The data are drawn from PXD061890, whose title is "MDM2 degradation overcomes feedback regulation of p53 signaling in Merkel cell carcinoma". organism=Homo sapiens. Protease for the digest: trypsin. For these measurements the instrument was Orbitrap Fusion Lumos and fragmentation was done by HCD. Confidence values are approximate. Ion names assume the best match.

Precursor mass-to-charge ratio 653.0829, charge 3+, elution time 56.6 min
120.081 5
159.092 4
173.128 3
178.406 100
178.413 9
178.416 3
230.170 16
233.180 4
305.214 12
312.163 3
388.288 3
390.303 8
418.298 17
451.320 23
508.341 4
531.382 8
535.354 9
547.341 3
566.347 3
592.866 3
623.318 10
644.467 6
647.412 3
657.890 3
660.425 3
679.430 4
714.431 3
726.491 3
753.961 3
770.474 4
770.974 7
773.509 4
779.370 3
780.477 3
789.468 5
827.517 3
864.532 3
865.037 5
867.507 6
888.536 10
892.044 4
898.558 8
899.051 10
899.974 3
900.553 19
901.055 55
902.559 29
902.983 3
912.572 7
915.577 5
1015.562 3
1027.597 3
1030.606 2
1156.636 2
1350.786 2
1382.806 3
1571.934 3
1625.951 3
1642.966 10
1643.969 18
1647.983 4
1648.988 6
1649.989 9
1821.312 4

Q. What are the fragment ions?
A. y1 +K(tmtpro) (451.320), y3^2+ +WK(tmtpro) (535.354), y4^2+ +D (592.866), y7^2+ +LIE (770.474), b1 +(tmtpro)-I (418.298), b2 +L (531.382), b3 +I (644.467), b4 +E (773.509), b5 +D (888.536), b7^2+ +WK(tmtpro) (753.961), a1 (390.303), p-17^3+ (647.412), immonium W (159.092), tag ion (305.214), y7^2+ M+1 (770.974)

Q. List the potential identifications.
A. (tmtpro)-ILIEDWK(tmtpro)K(tmtpro)
Match confidence: secure

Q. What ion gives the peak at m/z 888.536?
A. m/z 888.536 is identified as b5, representing the first 5 residues (ILIED), charge 1+.

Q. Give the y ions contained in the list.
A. y1, y3, y4 and y7.